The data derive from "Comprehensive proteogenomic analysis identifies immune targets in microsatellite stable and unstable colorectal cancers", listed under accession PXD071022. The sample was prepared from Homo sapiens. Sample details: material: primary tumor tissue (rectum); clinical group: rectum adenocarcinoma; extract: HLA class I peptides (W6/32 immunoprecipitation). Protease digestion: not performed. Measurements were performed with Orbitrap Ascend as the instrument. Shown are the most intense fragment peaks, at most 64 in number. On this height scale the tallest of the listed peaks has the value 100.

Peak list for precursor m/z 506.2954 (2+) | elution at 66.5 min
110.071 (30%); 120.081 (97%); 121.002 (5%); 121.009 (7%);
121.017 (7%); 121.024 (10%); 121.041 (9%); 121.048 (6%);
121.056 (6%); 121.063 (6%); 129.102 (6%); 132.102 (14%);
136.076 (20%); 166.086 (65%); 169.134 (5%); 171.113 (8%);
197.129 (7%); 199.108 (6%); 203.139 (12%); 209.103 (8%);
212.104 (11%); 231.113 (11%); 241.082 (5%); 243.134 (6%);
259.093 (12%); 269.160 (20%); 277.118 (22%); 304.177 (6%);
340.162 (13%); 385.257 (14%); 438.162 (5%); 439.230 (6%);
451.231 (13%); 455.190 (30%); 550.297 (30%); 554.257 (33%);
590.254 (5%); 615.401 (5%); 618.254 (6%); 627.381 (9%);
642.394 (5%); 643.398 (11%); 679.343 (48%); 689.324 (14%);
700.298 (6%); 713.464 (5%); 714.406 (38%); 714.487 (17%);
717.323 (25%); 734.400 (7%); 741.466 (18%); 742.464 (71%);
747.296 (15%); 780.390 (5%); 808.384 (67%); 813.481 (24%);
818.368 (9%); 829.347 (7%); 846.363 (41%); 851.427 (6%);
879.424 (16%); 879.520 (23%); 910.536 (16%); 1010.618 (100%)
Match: TPVSIEPRI
Estimated confidence: high
Chemical formula: C45H78N12O14; Theoretical neutral mass: 1010.5760 Da; Precursor error: +0.2 ppm; Cleavages seen: 5 of 8; Protein match: Mitotic deacetylase-associated SANT domain protein (MIDEAS, Q6PJG2); Protein positions: 715-723; Species: Homo sapiens; Order taken from the database: V3-S4, I5-E6, P7-R8
Matched peaks: 132.102 y1; 171.113 a2; 199.108 b2; 385.257 y3; 627.381 y5; 813.481 y7; 910.536 y8
Likely co-fragmented peptide: HALEVEEAL (2+), giving 203.139 y2; 209.103 b2; 451.231 b4; 550.297 b5; 679.343 b6; 808.384 b7; 879.424 b8